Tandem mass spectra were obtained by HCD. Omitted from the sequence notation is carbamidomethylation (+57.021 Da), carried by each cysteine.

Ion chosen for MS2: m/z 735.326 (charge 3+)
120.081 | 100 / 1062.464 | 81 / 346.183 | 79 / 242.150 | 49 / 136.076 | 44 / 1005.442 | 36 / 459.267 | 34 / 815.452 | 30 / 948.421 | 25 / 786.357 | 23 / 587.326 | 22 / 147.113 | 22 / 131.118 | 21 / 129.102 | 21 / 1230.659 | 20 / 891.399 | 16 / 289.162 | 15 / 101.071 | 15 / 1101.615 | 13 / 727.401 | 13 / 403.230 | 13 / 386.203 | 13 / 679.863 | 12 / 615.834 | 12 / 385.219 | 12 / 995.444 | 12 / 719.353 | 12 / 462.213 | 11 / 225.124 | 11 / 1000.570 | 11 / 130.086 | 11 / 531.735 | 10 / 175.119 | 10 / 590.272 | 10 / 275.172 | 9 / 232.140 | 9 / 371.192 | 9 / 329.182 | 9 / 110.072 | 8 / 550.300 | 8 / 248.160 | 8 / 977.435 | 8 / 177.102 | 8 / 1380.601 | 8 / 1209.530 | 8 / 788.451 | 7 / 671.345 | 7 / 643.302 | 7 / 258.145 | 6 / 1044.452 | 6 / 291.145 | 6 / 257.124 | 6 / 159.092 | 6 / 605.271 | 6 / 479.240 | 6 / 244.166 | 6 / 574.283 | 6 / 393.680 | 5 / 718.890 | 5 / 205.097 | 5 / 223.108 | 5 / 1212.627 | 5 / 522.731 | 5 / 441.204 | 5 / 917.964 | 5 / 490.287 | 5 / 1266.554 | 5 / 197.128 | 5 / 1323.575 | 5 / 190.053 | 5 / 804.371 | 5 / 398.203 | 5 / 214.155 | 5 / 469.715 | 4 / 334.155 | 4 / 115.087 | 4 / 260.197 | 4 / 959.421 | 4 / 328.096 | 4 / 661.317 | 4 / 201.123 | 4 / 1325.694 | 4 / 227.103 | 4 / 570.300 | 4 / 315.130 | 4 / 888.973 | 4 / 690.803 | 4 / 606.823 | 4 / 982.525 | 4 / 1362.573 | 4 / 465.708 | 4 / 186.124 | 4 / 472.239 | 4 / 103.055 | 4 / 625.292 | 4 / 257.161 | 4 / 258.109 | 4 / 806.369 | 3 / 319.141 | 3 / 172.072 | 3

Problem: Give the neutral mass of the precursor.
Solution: 2202.956 Da, where the mass equals 3 times (m/z − 1.00728).

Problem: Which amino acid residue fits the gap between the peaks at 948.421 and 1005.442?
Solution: Observed difference: 57.021. Matching residue: glycine (G). Residue mass: 57.021.

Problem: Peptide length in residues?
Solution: 24 residues.

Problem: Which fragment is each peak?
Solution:
- 232.140: y2 +RG
- 289.162: y3 +G
- 346.183: y4 +G
- 804.371: y8
- 891.399: y9 +S
- 948.421: y10 +G
- 1005.442: y11 +G
- 1062.464: y12 +G
- 531.735: y12^2+
- 1209.530: y13 +F
- 605.271: y13^2+
- 1266.554: y14 +G
- 1323.575: y15 +G
- 1380.601: y16 +G
- 690.803: y16^2+
- 242.150: b2 +LQ
- 329.182: b3 +S
- 574.283: b6 +SSA
- 661.317: b7 +S
- 995.444: b11
- 465.708: y10-H2O^2+
- 1044.452: y12-H2O
- 522.731: y12-H2O^2+
- 1362.573: y16-H2O
- 225.124: b2-NH3
- 398.203: b4-H2O
- 643.302: b7-H2O
- 806.369: b8-H2O
- 977.435: b11-H2O
- 214.155: a2
- 172.072: int(GGG)
- 177.102: int(GF-CO)
- 205.097: int(GF)
- 319.141: int(GGGF)
- 101.071: immonium Q
- 120.081: immonium F
- 136.076: immonium Y

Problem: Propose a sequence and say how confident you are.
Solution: LQSSSASYGGGFGGGSCQLGGGRG
Probability: 85%

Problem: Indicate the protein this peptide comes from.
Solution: Keratin, type I cytoskeletal 13 (KRT13, P13646), residues 5 to 28.